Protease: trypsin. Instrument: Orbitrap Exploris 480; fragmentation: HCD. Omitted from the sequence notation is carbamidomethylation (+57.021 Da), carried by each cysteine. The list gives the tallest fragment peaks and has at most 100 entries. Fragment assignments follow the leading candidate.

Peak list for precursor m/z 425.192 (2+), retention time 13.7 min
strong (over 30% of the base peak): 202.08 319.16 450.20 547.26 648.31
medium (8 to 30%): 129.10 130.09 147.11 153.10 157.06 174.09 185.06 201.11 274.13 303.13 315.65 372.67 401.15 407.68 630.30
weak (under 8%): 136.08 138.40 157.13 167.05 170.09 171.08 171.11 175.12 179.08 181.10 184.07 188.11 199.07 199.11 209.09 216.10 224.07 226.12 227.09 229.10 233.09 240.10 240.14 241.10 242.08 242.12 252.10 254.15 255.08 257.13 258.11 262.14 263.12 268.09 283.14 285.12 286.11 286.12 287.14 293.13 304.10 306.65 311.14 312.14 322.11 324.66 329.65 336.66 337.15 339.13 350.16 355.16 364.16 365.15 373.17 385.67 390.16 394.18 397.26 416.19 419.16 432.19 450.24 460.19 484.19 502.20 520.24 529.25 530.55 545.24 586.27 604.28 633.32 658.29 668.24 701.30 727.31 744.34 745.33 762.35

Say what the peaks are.
147.11 y1 +K
262.14 y2 +D
319.16 y3 +G
450.20 y4 +M
547.26 y5 +P
274.13 y5(2+)
648.31 y6 +T
324.66 y6(2+)
762.35 y7 +N
202.08 b2 +SN
303.13 b3 +T
129.10 y1-18
130.09 y1-17
432.19 y4-18
529.25 y5-18
630.30 y6-18
315.65 y6-18(2+)
744.34 y7-18
745.33 y7-17
372.67 y7-18(2+)
373.17 y7-17(2+)
184.07 b2-18
185.06 b2-17
285.12 b3-18
286.11 b3-17
174.09 a2
416.19 p-18(2+)
171.11 int(TP-28)
181.10 int(TP-18)
188.11 int(NT-28)
199.11 int(TP)
201.11 int(PM-28)
216.10 int(NT)
229.10 int(PM)
286.12 int(PMG)
304.10 int(MGD)
401.15 int(PMGD)

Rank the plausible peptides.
{"SNTPMGDK": "almost certain, 99%"}

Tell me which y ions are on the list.
y1, y2, y3, y4, y5, y6 and y7.

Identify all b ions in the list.
b2 and b3.

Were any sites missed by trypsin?
It has none.

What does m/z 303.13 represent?
The peak at m/z 303.13 comes from b3, that is, the first 3 residues (SNT), charge 1+.